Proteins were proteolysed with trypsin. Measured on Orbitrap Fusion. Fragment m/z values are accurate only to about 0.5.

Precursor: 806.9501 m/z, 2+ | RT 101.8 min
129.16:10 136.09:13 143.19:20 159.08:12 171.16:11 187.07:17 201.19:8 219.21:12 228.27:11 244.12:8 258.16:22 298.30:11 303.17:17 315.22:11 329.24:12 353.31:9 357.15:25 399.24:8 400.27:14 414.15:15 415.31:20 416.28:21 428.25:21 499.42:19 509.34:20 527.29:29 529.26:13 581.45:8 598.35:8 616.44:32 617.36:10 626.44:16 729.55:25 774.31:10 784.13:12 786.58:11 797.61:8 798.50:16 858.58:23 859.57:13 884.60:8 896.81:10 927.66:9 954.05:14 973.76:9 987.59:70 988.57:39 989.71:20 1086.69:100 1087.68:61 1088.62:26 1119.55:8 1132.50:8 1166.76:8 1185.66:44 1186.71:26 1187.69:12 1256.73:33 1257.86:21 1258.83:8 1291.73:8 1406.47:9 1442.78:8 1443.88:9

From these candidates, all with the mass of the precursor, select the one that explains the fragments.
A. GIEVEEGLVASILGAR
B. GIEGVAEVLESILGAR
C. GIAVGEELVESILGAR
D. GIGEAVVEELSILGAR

D, peptide GIGEAVVEELSILGAR. Totals of matched b and y ions: 8 for A, 11 for B, 8 for C and 18 for D.

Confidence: very high
Interpreted peaks:
* 1086.69 = y10
* 987.59 = y9
* 1087.68 = y10 M+1
* 1185.66 = y11
* 988.57 = y9 M+1
* 1256.73 = y12
* 616.44 = y6
* 527.29 = b6
* 1186.71 = y11 M+1
* 729.55 = y7
* 357.15 = b4
* 858.58 = y8
* 1257.86 = y12 M+1
* 416.28 = y4
* 428.25 = b5
* 509.34 = b6-H2O
* 143.19 = a2
* 303.17 = y3
* 626.44 = b7
* 400.27 = a5
* 859.57 = y8 M+1
* 529.26 = y5
* 329.24 = a4
* 171.16 = b2
* 617.36 = y6 M+1
* 1443.88 = y14 M+1
* 598.35 = a7 or y6-H2O
* 884.60 = b9
* 399.24 = y4-NH3
* 1442.78 = y14